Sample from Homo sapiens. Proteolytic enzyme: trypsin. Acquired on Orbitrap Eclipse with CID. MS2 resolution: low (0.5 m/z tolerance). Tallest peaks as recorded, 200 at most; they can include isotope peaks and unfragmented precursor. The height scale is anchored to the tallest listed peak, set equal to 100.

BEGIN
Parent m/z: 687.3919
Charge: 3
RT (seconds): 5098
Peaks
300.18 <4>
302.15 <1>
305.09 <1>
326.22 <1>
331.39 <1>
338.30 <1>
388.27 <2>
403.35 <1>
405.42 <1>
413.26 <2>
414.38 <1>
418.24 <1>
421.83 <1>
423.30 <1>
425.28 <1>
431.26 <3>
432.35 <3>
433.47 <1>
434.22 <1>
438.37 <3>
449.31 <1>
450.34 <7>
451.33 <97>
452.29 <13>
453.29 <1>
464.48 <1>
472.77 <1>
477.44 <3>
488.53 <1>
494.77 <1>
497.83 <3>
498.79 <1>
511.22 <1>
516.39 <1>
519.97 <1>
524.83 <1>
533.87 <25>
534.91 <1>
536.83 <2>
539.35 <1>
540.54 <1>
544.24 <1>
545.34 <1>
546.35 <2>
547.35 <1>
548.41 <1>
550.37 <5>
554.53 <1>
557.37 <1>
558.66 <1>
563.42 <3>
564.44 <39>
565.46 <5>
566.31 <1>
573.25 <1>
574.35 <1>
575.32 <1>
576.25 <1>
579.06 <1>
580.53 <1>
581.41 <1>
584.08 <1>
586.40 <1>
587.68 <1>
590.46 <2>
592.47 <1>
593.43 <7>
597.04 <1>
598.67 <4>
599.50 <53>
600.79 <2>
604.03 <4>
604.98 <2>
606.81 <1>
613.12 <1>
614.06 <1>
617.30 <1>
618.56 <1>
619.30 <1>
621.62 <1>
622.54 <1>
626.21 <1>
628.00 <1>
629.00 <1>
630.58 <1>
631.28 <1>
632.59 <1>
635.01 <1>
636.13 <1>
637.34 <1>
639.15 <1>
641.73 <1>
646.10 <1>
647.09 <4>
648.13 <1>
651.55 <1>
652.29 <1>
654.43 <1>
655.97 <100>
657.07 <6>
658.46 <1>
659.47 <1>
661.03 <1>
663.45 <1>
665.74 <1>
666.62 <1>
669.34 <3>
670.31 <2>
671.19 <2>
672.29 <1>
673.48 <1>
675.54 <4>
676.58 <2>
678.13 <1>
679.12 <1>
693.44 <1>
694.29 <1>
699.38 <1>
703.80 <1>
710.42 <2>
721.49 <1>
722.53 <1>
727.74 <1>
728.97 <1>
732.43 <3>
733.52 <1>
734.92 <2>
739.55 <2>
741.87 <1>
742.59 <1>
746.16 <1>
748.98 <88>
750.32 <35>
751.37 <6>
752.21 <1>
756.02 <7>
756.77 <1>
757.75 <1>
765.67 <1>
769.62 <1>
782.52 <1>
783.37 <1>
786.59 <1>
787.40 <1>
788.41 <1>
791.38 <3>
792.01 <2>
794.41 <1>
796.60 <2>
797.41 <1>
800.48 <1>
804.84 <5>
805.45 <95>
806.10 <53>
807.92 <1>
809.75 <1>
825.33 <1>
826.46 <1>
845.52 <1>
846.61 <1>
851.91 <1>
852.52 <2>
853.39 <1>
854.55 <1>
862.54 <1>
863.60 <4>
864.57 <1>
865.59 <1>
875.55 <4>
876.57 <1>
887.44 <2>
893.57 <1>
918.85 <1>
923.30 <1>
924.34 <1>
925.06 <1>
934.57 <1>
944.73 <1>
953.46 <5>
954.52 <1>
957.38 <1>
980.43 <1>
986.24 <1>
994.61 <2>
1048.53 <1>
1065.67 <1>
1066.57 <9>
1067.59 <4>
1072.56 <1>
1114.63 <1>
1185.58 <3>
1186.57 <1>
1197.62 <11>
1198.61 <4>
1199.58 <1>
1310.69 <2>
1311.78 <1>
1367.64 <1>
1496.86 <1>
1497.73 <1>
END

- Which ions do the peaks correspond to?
  y1 +K[+304.2071] = 451.33, y2 +I = 564.44, y4 +GE = 750.32, y5 +L = 863.60, y5^2 = 432.35, y6 +M = 994.61, y6^2 = 497.83, b5 = 953.46, b6 +I = 1066.57, b6^2 = 533.87, b7 +M = 1197.62, b7^2 = 599.50, b8^2 +L = 655.97, b10^2 +GE = 748.98, b11^2 +I = 805.45, y4-H2O = 732.43, b7-H2O^2 = 590.46, b11-H2O^2 = 796.60, y1 13C = 452.29, y2 13C = 565.46, y4-H2O 13C = 733.52, y4 13C = 751.37, y5 13C = 864.57, b5 13C = 954.52, b6 13C = 1067.59, b7 13C = 1198.61

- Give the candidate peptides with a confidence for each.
  [+304.2071]-ELYDQIMLGEIK[+304.2071]
Confidence in the match: 99%

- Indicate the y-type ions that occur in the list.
  y1, y2, y4, y5 and y6.